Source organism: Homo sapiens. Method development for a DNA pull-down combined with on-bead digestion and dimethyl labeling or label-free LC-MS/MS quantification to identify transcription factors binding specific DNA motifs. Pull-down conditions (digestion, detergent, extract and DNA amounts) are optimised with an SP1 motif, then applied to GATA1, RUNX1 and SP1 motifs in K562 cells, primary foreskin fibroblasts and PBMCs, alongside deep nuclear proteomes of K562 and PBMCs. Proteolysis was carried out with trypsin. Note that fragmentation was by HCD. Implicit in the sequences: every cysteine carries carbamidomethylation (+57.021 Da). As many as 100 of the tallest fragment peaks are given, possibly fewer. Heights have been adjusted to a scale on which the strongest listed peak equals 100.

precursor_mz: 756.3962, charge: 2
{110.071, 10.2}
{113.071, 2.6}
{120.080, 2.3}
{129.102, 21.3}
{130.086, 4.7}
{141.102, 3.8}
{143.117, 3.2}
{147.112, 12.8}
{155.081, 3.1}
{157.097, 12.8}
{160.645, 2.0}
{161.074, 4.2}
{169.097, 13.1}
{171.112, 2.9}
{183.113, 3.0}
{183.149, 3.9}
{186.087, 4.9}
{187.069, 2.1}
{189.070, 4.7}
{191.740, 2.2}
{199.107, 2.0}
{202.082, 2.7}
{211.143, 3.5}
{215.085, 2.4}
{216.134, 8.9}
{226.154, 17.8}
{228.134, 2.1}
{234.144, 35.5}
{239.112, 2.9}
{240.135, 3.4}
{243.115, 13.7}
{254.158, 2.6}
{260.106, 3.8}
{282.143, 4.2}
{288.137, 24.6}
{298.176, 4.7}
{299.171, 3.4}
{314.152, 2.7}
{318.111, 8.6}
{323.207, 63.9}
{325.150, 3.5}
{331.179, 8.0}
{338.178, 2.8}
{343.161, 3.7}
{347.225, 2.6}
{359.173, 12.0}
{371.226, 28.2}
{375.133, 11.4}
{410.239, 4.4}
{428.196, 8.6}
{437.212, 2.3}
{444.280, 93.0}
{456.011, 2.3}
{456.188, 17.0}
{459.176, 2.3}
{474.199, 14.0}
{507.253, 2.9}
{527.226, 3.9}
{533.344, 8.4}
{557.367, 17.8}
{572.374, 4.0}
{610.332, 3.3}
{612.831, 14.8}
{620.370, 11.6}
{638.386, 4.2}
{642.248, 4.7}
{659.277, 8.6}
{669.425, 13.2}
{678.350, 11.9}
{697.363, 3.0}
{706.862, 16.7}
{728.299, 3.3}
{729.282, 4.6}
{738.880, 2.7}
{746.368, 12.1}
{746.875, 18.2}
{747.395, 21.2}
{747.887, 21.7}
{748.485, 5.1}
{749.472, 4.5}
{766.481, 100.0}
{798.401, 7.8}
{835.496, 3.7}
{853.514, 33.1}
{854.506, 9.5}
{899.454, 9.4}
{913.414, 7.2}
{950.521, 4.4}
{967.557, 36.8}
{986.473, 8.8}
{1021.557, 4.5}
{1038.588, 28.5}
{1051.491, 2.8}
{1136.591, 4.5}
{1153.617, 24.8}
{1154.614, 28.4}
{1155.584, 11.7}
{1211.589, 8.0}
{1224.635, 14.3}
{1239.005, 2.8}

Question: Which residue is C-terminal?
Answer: Lysine [K].

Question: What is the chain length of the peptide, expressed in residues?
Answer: 15 residues.

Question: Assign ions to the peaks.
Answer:
129.102: a2
130.086: y1-NH3
147.112: y1
157.097: b2
161.074: GM-CO internal
183.149: PL-CO internal
186.087: AN internal
187.069: AD internal
189.070: GM internal
202.082: NS internal
211.143: PL internal
216.134: y2-H2O
226.154: PK internal
234.144: y2
260.106: GMA internal
282.143: SPP internal
288.137: b3
298.176: PLS internal
318.111: MAD internal
323.207: PPK internal
331.179: a4
347.225: y3
359.173: b4
375.133: GMAD internal
410.239: SPPK internal
444.280: y4
456.188: b5-H2O
474.199: b5
527.226: b6-H2O
533.344: PPKPL internal
572.374: y5
612.831: y12^2+
620.370: PPKPLS internal
642.248: b7-NH3
659.277: b7
669.425: y6
678.350: y13^2+
706.862: y14^2+
728.299: b8-H2O
729.282: b8-NH3
747.395: precursor-H2O^2+
747.887: precursor-NH3^2+
766.481: y7
835.496: y8-H2O
853.514: y8
950.521: y9-NH3
967.557: y9
1021.557: y10-NH3
1038.588: y10
1051.491: b11-NH3
1136.591: y11-NH3
1153.617: y11
1154.614: y11 isotope

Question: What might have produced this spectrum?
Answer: VGMADANSPPKPLSK
Certainty: very high, 99%
Not ruled out: none

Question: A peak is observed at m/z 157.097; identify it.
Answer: What appears at m/z 157.097 is b2, namely the first 2 residues (VG), charge 1+.